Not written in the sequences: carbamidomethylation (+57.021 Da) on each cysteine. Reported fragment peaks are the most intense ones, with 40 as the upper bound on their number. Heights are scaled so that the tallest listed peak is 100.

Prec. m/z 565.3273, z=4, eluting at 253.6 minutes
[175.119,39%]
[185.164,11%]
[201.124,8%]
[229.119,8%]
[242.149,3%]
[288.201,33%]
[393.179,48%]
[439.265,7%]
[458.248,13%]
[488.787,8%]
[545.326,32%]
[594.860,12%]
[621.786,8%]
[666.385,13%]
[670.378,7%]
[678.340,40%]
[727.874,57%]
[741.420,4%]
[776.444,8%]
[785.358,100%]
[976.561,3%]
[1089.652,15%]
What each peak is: y_6 (776.444), y_8 (976.561), y_8²⁺ (488.787), y_9 (1089.652), y_9²⁺ (545.326), y_10²⁺ (594.860), b_6 (670.378), b_7 (741.420)
Ranking:
- LREGITATDLVLTVTQMLRK	probable
Elemental formula: C98H176N28O30S | Monoisotopic mass: 2257.2828 Da | Precursor mass error: -1.2 ppm | Bond coverage: 6 of 19 | Source protein: Aconitate hydratase (acnA-I, Q88L24) | Protein positions: 258-277 | Precursor neutral mass: 2257.280 Da | Stretches of unproven order: L1-T6, T8-L10, T13-V14, T15-K20

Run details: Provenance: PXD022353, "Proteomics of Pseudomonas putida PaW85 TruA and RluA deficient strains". In terms of species, the sample is from Pseudomonas putida KT2440. Sample details: strain: PaW85 (KT2440 isogenic); material: whole cells; genotype: rluA deletion; medium: M9 glucose + casamino acids; time: mid-log phase. Proteins were digested with trypsin. Run on LTQ Orbitrap XL.